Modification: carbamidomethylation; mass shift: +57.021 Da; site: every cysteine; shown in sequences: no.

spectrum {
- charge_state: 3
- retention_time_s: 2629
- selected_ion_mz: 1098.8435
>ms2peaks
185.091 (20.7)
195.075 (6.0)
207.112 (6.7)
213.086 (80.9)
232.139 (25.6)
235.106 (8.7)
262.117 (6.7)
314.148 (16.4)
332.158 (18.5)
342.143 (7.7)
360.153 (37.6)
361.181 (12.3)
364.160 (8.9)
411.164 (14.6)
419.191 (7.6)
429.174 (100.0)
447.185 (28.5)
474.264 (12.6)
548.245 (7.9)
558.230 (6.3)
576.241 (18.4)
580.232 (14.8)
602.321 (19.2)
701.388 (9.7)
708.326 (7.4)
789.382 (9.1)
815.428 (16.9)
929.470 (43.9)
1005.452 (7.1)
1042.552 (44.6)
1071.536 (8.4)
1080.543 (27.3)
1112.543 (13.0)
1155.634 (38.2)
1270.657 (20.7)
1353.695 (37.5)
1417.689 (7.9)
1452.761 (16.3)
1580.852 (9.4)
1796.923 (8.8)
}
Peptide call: (+26.02)-EGFSFFNTDPEHTDKVM(+15.99)DILNNVQLEGR 0.90
Matched intensity: 91%
Backbone bonds with an ion: 15 of 27
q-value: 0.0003
From protein: RNA helicase (Fjoh_2402, A5FH88)
Location: 502-529
Taxon: Flavobacterium johnsoniae
Measured neutral mass: 3293.509 Da
Stretches of unproven order: E1-G2, F5-D9, P10-V16, G27-R28
Interpreted peaks:
185.091  a2
195.075  b2-H2O
207.112  int(FS-CO)
213.086  b2
232.139  y2
235.106  int(FS)
262.117  int(FN)
332.158  a3
342.143  b3-H2O
360.153  b3
361.181  y3
364.160  int(PEH)
419.191  a4
429.174  b4-H2O
447.185  b4
474.264  y4
576.241  b5-H2O
580.232  int(PEHTD)
602.321  y5
701.388  y6
708.326  int(PEHTDK)
815.428  y7
929.470  y8
1042.552  y9
1080.543  y19-CH4SO++
1112.543  y19++
1155.634  y10
1270.657  y11
1353.695  y12-CH4SO
1417.689  y12
1452.761  y13-CH4SO
1580.852  y14-CH4SO
1796.923  y16-CH4SO

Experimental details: The sample originates from Flavobacterium johnsoniae UW101. Recorded for this sample: strain: UW101; material: soluble fraction; extract: SDS-PAGE gel bands, trypsin digest. The digestion used trypsin. Instrument | Orbitrap Fusion Lumos.